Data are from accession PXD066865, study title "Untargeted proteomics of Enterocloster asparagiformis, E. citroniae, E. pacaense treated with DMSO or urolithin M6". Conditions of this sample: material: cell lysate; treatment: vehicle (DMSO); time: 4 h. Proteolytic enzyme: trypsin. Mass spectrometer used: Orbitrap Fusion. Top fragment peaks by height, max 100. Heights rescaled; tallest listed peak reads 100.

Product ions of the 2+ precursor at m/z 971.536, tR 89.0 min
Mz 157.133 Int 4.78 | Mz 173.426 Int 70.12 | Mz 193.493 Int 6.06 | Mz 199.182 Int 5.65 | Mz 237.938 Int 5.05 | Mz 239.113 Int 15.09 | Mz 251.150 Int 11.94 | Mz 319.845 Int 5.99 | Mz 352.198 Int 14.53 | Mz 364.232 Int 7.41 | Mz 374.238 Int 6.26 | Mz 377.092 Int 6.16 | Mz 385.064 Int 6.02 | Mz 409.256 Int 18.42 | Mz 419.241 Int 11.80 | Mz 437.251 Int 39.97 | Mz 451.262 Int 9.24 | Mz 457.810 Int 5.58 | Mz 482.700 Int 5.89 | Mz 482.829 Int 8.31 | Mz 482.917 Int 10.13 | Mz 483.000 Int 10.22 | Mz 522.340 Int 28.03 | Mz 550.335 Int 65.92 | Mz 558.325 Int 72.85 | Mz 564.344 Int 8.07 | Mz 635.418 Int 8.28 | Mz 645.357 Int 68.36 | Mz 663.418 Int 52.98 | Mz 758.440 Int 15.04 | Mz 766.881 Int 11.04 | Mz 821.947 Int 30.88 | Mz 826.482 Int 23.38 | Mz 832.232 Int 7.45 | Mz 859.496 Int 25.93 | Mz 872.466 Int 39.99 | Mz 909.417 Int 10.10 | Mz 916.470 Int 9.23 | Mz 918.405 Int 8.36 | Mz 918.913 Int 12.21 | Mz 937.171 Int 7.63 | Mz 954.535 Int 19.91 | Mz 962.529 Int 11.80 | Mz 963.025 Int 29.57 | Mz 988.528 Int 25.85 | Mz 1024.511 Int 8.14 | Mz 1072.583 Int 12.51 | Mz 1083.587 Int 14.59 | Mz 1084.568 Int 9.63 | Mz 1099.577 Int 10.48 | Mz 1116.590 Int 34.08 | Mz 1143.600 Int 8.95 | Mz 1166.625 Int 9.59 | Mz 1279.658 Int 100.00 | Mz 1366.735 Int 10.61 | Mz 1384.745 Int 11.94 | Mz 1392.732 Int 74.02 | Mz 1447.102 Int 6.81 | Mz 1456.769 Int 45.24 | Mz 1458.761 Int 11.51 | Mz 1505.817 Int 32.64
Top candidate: VVTHLLYQETISPSGGIK 99%
PTMs: none; Theoretical neutral mass: 1941.0571 Da; From protein: NADP-reducing hydrogenase subunit HndC (ABID13_003479, A0ABV2G0L9); Location: 86-103; Observed mass: 1941.057 Da
Fragment ions:
239.11,internal TH
251.15,internal HL
352.20,internal THL
364.23,internal HLL
374.24,y4
409.26,a4
419.24,b4-H2O
437.25,b4
522.34,a5
550.34,b5
558.33,y6
645.36,y7
663.42,b6
758.44,y8
821.95,y15^2
826.48,b7
859.50,y9
872.47,y16^2
954.54,b8
962.53,precursor-H2O^2
963.03,precursor-NH3^2
988.53,y10
1083.59,b9
1116.59,y11
1166.63,b10-H2O
1279.66,y12
1366.74,b12-H2O
1384.75,b12
1392.73,y13
1505.82,y14